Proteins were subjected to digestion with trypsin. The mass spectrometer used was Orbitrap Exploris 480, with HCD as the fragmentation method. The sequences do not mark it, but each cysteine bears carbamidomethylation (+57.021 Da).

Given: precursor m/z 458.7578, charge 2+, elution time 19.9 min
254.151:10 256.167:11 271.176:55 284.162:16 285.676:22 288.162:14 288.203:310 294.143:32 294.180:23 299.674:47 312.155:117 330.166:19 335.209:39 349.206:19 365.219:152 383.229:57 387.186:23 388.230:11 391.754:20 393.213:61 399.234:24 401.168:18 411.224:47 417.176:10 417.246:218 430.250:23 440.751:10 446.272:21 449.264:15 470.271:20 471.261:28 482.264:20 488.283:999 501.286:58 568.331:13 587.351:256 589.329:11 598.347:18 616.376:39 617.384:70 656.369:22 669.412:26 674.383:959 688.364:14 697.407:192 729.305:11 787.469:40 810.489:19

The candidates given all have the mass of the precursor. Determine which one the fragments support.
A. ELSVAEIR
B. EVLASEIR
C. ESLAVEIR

Candidate A. How many b and y ions match? 8 for A, 4 for B and 6 for C.

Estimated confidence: 0.99
Labelled peaks: 488.283 -> y4, 674.383 -> y6, 288.203 -> y2, 587.351 -> y5, 417.246 -> y3, 312.155 -> b3-H2O, 271.176 -> y2-NH3, 411.224 -> b4-H2O, 787.469 -> y7, 471.261 -> y4-NH3, 399.234 -> y3-H2O, 294.180 -> y5^2, 387.186 -> int SVAE, 656.369 -> y6-H2O, 482.264 -> b5-H2O, 470.271 -> y4-H2O, 330.166 -> b3